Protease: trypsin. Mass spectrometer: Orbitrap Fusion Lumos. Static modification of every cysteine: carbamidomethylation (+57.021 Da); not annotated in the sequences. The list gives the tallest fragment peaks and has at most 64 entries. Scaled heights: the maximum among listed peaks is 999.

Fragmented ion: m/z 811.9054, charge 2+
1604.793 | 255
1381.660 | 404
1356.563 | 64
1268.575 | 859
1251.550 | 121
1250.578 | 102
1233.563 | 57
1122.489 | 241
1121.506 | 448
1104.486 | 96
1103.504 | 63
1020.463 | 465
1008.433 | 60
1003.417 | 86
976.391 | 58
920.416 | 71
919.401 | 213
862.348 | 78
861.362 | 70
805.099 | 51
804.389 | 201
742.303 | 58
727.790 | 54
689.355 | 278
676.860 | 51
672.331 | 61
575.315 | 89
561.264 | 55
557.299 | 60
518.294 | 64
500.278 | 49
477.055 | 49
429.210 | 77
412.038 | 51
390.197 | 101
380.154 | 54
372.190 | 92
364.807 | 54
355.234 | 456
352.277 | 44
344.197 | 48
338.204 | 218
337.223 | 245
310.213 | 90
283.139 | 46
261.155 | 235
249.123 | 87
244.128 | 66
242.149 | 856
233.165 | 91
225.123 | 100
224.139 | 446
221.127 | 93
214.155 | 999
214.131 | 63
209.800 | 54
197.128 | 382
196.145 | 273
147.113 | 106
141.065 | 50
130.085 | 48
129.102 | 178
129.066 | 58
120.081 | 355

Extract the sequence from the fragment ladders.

Precursor record: m/z 811.9054 | charge 2+ | neutral mass 1621.796 Da.

The y ions, taken from the C-terminus, build up from water plus a proton (19.018):
y1 147.113: +128.095 = K
y2 261.155: +114.042 = N
y3 390.197: +129.042 = E
y4 518.294: +128.097 = K
y5 575.315: +57.021 = G
y6 689.355: +114.040 = N
y7 804.389: +115.034 = D
y(n) 1121.506: +317.117 = maybe M + W; order not shown
y(n) 1268.575: +147.069 = F
y(n) 1381.660: +113.085 = L/I
From: last y ion; to: whole peptide (MH+); difference: 241.14 = maybe L/I + Q; order not shown

Beginning at a proton (1.007), read the b ions from the N-terminus:
b2 242.149: +241.142 = maybe L/I + Q; order not shown
b3 355.234: +113.085 = L/I

What the steps support is {241.142}LF{317.117}DNGKENK; they leave the rest open. L stands for leucine or isoleucine, which have the same mass.

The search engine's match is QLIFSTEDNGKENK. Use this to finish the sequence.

241.142 Da is QL, whose residues add up to 241.143.
317.117 Da is STE, whose residues add up to 317.122.
Its calculated mass is 1621.795 Da, and the precursor gives 1621.796.

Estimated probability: 0.95
What each peak is: 147.113 [y1+], 261.155 [y2+], 390.197 [y3+], 518.294 [y4+], 575.315 [y5+], 689.355 [y6+], 804.389 [y7+], 1121.506 [y10+], 1268.575 [y11+], 1381.660 [y12+], 242.149 [b2+], 355.234 [b3+], 129.102 [y1-H2O+], 130.085 [y1-NH3+], 244.128 [y2-NH3+], 372.190 [y3-H2O+], 500.278 [y4-H2O+], 557.299 [y5-H2O+], 672.331 [y6-NH3+], 1103.504 [y10-H2O+], 1104.486 [y10-NH3+], 1251.550 [y11-NH3+], 224.139 [b2-H2O+], 225.123 [b2-NH3+], 337.223 [b3-H2O+], 338.204 [b3-NH3+], 214.155 [a2+], 429.210 [internal-NGKE], 120.081 [imm F]